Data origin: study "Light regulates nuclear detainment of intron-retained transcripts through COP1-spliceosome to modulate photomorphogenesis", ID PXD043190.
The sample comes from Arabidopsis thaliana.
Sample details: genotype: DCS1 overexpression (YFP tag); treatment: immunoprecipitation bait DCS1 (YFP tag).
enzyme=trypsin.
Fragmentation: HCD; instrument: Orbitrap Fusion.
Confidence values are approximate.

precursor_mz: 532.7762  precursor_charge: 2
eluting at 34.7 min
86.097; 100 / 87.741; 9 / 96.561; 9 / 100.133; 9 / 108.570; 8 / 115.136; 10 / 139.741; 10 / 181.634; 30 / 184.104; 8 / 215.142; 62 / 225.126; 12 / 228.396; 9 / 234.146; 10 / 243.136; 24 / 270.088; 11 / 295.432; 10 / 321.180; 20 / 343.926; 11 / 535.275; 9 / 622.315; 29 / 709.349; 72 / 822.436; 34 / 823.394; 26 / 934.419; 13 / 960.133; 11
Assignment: ELLSSDVSSK
Confidence: 0.99
Modifications: none
Molecular formula: C44H77N11O19
Theoretical neutral mass: 1063.5397 Da
Cleavages seen: 6 of 9
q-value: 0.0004
Peaks accounted for: {"86.10": "imm L/I", "215.14": "a2", "225.13": "b2-H2O", "234.15": "y2", "243.14": "b2", "321.18": "y3", "535.28": "y5", "622.32": "y6", "709.35": "y7", "822.44": "y8"}